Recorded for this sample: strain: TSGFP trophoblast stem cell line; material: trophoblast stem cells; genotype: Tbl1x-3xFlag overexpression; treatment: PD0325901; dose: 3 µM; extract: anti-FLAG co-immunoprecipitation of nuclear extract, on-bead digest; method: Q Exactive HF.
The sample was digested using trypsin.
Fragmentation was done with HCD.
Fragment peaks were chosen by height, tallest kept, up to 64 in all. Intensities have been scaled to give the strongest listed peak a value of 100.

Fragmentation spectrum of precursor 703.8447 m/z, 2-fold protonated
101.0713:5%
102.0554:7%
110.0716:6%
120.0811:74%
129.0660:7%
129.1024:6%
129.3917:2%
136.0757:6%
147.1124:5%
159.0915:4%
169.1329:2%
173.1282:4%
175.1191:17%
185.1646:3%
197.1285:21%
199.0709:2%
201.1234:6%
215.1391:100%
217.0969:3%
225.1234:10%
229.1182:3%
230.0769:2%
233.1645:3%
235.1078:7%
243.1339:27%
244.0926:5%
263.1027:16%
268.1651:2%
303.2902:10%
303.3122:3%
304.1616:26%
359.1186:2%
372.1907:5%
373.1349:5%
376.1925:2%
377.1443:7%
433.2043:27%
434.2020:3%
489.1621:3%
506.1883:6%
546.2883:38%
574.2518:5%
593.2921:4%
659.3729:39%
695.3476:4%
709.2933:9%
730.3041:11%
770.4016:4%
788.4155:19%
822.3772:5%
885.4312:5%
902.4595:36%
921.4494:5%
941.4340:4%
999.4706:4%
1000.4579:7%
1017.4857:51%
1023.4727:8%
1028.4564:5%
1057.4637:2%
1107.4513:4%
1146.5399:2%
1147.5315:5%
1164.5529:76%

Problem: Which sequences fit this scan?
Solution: EIFDNELLEER (secure, 99%)

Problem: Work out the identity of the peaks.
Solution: 175.1191: y1, 304.1616: y2, 433.2043: y3, 546.2883: y4, 659.3729: y5, 788.4155: y6, 902.4595: y7, 1017.4857: y8, 1164.5529: y9, 243.1339: b2, 770.4016: y6-H2O, 885.4312: y7-NH3, 999.4706: y8-H2O, 1000.4579: y8-NH3, 1146.5399: y9-H2O, 1147.5315: y9-NH3, 225.1234: b2-H2O, 372.1907: b3-H2O, 730.3041: b6-H2O, 102.0554: a1, 215.1391: a2, 230.0769: int DN, 235.1078: int FD-CO, 244.0926: int NE, 263.1027: int FD, 359.1186: int DNE, 377.1443: int FDN, 506.1883: int FDNE, 120.0811: imm. F